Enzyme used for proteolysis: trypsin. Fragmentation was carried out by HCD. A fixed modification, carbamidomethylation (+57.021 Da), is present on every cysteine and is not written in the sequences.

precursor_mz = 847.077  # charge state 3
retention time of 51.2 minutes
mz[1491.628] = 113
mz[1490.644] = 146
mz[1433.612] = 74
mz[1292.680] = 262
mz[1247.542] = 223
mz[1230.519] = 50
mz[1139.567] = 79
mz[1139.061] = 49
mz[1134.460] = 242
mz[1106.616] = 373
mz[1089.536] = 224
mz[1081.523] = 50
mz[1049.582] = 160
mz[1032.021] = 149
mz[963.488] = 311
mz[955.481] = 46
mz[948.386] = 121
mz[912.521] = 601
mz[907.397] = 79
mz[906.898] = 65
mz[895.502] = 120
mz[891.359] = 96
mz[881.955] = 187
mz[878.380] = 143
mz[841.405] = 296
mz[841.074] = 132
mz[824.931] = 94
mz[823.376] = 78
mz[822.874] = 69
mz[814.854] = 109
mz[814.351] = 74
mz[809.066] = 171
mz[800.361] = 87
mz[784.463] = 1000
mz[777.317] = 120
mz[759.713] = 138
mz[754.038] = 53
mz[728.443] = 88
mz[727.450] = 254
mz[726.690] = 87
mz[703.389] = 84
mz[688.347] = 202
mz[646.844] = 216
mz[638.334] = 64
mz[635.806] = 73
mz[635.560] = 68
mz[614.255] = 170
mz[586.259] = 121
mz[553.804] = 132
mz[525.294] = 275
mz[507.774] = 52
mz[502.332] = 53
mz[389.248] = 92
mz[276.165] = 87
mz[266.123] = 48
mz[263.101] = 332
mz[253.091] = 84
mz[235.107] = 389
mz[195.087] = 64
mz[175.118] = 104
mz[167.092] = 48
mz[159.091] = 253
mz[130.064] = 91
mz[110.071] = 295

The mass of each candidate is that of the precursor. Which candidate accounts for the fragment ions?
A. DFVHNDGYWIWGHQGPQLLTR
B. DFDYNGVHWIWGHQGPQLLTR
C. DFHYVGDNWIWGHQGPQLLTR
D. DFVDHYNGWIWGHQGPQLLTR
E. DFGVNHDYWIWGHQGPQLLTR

D

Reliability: 99%
Labelled peaks: y7 = 784.463 | y8 = 912.521 | a2 = 235.107 | b2 = 263.101 | y16++ = 963.488 | precursor-NH3+++ = 841.405 | immonium H = 110.071 | y9++ = 525.294 | y11 = 1292.680 | y6 = 727.450 | immonium W = 159.091 | b9 = 1134.460 | y18++ = 1089.536 | b10 = 1247.542 | y11++ = 646.844 | y15++ = 881.955 | b5 = 614.255 | y9 = 1049.582 | y17++ = 1032.021 | b12 = 1490.644 | b14++ = 878.380 | y19+++ = 759.713 | y10++ = 553.804 | precursor-H2O+++ = 841.074 | b8 = 948.386 | a5 = 586.259 | y8-NH3 = 895.502 | b6 = 777.317 | b13++ 13C = 814.854 | y1 = 175.118 | b7 = 891.359 | y14++ = 824.931 | y3 = 389.248 | y18+++ = 726.690 | y2 = 276.165 | y12++ = 703.389 | internal DH = 253.091 | y19++ 13C = 1139.567 | b15++ 13C = 907.397 | b11 = 1433.612 | b13++ = 814.351 | b15++ = 906.898 | y11-NH3++ = 638.334 | internal GH = 195.087 | y4 = 502.332 | b10-NH3 = 1230.519 | y19++ = 1139.061 | internal HQ = 266.123 | internal GH-CO = 167.092